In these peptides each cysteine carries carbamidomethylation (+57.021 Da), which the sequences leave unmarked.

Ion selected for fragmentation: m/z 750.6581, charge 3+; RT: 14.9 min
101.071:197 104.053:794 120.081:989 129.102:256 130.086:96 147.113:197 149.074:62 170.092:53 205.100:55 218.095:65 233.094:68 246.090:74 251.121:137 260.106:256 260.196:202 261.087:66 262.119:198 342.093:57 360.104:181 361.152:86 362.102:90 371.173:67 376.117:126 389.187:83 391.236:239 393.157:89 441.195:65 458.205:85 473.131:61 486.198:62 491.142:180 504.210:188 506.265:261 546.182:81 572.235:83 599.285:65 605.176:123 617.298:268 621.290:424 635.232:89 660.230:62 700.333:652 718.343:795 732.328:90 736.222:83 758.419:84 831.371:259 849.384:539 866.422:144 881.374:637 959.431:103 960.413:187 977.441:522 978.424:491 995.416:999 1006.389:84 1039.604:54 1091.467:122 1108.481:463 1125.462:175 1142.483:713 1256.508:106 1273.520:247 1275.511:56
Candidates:
  KMEDLTMQMFNMEDDMLK | 0.99
Modified residues: none
Formula: C93H152N22O32S5
Calculated monoisotopic mass: 2248.9547 Da
Matched intensity: 86%
Backbone bonds with an ion: 14 of 17
Residues whose order the peaks leave open: K1-E3, M12-E13
Fragment ions:
y1	147.113
y2	260.196
y3	391.236
y4	506.265
y5	621.290
y7	881.374
y7++	441.195
y8	995.416
y9	1142.483
y10	1273.520
b3	389.187
b4	504.210
b5	617.298
b6	718.343
b7	849.384
b8	977.441
b9	1108.481
y1-H2O	129.102
y1-NH3	130.086
y6-H2O	732.328
y9-NH3	1125.462
y10-NH3	1256.508
b3-H2O	371.173
b4-H2O	486.198
b5-H2O	599.285
b6-H2O	700.333
b7-H2O	831.371
b8-H2O	959.431
b8-NH3	960.413
internal TM-CO	205.100
internal NM-CO	218.095
internal TM	233.094
internal NM	246.090
internal MQ	260.106
internal FN	262.119
internal EDD-H2O	342.093
internal EDD	360.104
internal TMQ	361.152
internal DDM	362.102
internal MED	376.117
internal MFN	393.157
internal MEDD	491.142
imm Q	101.071
imm M	104.053
imm F	120.081

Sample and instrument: The peptides result from digestion with trypsin. Instrument for these spectra: Orbitrap Fusion Lumos.